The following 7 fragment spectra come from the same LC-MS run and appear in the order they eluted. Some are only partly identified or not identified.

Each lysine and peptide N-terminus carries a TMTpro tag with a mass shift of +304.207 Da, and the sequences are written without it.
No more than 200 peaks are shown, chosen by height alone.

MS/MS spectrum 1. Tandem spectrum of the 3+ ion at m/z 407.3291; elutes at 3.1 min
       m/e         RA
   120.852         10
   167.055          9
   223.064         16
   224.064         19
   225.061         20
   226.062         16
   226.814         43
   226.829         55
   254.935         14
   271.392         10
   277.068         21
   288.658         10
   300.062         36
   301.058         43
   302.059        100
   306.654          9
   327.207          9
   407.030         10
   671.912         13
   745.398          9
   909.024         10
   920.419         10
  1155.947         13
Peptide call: no confident match

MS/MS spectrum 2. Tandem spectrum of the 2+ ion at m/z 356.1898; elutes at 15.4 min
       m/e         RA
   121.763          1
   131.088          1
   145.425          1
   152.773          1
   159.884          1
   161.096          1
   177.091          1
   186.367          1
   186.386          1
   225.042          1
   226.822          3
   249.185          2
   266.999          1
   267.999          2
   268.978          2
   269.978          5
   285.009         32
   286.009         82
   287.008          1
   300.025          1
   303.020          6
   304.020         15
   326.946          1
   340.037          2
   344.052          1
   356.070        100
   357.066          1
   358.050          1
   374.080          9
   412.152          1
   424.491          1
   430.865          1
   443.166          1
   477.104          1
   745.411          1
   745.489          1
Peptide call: unknown

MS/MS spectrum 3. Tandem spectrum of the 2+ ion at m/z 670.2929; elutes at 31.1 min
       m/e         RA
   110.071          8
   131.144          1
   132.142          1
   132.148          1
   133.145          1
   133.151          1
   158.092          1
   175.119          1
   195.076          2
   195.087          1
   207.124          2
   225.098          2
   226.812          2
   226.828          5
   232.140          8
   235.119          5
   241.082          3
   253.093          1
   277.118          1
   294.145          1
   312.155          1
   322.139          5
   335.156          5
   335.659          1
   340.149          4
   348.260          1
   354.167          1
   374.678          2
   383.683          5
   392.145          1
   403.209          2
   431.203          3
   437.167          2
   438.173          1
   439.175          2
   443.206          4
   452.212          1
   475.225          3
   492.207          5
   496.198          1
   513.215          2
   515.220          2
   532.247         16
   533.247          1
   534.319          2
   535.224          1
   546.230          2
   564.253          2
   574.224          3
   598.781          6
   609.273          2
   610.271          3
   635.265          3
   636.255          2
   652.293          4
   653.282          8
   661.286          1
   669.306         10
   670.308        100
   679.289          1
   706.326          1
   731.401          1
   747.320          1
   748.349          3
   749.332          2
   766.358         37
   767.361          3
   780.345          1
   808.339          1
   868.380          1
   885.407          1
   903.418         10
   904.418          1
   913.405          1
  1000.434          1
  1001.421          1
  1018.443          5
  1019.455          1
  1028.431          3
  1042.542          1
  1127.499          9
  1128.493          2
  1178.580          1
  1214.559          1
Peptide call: not identified
Several fragments fit a peptide of similar m/z: GTAM[+15.9949]NPVDHPHGGGEGR (3+), giving 175.119 (y1); 232.140 (y2); 475.225 (y5); 532.247 (y6); 534.319 (b3); 669.306 (y7); 766.358 (y8); 903.418 (y9); 1018.443 (y10); 1214.559 (y12)

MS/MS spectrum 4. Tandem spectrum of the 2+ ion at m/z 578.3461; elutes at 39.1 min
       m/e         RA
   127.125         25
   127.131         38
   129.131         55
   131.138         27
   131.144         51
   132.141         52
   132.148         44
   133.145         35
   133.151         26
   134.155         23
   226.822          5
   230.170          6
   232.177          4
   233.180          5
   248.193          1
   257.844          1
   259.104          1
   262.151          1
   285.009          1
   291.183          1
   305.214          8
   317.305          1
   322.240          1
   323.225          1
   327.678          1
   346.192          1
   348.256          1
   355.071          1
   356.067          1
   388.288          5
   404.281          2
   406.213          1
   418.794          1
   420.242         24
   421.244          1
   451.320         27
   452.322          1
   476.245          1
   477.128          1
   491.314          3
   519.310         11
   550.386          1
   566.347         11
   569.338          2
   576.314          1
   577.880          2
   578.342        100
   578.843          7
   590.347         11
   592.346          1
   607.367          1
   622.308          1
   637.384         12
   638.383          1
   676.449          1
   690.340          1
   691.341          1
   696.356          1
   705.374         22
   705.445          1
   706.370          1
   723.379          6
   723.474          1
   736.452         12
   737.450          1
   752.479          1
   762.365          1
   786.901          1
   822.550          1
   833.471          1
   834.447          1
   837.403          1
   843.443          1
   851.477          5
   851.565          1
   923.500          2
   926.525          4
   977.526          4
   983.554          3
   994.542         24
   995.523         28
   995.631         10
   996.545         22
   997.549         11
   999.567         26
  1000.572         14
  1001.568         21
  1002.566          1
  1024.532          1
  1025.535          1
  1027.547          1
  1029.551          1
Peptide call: not identified

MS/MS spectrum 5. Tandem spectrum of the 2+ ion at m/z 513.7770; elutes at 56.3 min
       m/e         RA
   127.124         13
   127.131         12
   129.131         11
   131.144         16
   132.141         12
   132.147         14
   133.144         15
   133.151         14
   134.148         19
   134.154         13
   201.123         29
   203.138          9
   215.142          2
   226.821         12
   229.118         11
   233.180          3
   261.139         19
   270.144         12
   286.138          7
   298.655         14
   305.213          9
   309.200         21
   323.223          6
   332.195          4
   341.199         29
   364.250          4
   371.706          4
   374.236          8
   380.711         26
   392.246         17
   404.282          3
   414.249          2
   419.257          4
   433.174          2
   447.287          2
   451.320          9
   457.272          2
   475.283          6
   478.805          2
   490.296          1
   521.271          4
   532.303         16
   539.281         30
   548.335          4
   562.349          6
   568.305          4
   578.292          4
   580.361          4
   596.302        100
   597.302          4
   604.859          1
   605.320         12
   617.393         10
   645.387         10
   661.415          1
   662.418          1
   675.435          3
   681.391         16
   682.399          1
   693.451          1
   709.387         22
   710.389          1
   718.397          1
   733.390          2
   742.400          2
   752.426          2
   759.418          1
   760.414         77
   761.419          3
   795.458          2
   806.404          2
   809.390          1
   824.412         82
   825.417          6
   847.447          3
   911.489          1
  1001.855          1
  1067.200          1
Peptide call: SM[+15.9949]GIDIA
Probability correct: 70%
Not ruled out: none in contention
Interpreted peaks: 203.138 (y2); 392.246 (b1); 539.281 (b2); 596.302 (b3); 709.387 (b4); 824.412 (b5); 475.283 (b2-64); 521.271 (b2-18); 532.303 (b3-64); 578.292 (b3-18); 645.387 (b4-64); 760.414 (b5-64); 806.404 (b5-18); 364.250 (a1); 568.305 (a3); 681.391 (a4); 286.138 (GID internal); 433.174 (M[+15.9949]GID internal); 305.213 (cleaved tag); 127.124 (tag reporter); 127.131 (tag reporter); 129.131 (tag reporter); 131.144 (tag reporter); 132.141 (tag reporter); 132.147 (tag reporter); 133.144 (tag reporter); 133.151 (tag reporter); 134.148 (tag reporter); 134.154 (tag reporter); 597.302 (b3 M+1); 682.399 (a4 M+1); 710.389 (b4 M+1); 761.419 (b5-64 M+1); 825.417 (b5 M+1)

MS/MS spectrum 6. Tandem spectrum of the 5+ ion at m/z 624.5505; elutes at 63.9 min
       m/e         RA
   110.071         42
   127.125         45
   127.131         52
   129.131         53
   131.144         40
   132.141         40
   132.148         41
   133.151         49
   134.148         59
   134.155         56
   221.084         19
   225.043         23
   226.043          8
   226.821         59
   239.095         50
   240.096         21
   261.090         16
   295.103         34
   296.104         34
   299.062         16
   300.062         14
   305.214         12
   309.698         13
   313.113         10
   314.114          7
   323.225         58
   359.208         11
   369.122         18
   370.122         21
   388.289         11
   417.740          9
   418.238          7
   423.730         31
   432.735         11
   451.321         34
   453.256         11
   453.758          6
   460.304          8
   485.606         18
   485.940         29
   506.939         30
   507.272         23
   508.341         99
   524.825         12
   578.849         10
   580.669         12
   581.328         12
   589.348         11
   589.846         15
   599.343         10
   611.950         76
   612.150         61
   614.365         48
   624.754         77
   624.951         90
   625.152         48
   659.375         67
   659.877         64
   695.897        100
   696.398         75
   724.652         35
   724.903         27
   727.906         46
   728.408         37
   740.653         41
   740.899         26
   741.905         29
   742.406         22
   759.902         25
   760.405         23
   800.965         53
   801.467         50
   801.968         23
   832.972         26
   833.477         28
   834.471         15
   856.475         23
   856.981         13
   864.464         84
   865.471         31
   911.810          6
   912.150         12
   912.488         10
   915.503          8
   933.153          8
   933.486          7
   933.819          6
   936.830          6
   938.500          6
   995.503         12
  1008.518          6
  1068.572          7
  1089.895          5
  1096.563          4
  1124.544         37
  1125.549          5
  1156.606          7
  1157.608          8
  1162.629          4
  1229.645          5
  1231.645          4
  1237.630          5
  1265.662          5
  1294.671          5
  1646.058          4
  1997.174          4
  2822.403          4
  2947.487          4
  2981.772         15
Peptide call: none found

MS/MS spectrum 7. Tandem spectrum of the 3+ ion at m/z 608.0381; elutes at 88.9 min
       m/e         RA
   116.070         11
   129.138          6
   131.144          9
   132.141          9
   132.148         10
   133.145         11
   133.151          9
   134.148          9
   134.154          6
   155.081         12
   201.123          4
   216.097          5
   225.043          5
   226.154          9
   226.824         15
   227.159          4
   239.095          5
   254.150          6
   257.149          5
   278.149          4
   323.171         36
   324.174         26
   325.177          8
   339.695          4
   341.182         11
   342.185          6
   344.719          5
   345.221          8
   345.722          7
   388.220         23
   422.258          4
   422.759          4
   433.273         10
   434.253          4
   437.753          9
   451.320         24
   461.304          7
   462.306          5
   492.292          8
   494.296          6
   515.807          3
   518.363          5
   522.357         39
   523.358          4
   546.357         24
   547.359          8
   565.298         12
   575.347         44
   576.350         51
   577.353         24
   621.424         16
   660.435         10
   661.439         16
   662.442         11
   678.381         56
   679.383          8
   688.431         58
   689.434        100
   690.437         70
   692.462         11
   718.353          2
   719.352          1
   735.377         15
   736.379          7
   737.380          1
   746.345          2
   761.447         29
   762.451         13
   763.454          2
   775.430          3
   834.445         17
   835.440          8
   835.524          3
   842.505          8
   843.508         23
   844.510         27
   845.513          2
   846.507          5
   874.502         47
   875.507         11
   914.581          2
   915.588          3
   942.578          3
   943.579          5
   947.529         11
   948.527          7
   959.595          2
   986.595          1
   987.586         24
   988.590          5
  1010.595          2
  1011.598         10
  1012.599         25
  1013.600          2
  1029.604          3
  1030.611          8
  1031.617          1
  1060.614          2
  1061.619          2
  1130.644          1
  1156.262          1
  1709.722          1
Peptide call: unidentified

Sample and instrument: In terms of species, the sample is from Bdellovibrio bacteriovorus HD100. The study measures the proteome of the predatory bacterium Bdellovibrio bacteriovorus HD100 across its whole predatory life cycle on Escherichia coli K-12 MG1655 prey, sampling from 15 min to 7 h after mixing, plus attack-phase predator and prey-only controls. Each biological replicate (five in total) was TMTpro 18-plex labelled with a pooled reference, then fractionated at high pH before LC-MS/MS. Recorded for this sample: strain: HD100 and K-12 MG1655; material: cell pellet; genotype: wild type; medium: Ca/HEPES buffer. The proteins had been digested by trypsin. Measured on Orbitrap Fusion Lumos.